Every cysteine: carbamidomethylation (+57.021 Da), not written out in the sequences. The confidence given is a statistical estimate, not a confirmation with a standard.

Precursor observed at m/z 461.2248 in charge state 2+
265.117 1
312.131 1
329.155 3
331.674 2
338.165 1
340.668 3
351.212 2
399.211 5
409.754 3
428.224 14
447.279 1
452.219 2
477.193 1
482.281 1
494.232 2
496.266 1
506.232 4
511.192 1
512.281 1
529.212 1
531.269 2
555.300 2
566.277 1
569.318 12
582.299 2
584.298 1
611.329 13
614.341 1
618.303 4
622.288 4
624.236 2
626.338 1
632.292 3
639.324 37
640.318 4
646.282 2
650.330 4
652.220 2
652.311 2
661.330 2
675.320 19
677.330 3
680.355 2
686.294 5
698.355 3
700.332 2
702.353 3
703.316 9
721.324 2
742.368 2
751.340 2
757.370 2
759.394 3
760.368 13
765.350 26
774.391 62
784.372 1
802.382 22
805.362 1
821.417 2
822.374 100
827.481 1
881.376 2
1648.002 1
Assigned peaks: 494.232 = y(5), 650.330 = y(6), 765.350 = y(7), 822.374 = y(8), 428.224 = b(4), 582.299 = b(6), 639.324 = b(7), 802.382 = b(8), 265.117 = y(2)-H2O, 622.288 = b(7)-NH3, 784.372 = b(8)-H2O, 611.329 = a(7), 774.391 = a(8), 452.219 = precursor-H2O++, 329.155 = internal-GDR
Top candidate: VGDRPGGYT
Estimated probability: 99%
Mods: none | Chemical formula: C39H60N12O14 | Intensity explained: 66% | Backbone bonds with an ion: 7 of 8 | Taxon: Flavobacterium johnsoniae | Observed mass: 920.435 Da | Peptide ends: one end was not made by the enzyme

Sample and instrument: organism=Flavobacterium johnsoniae. Digestion: trypsin. Measurements were performed with timsTOF Pro as the instrument.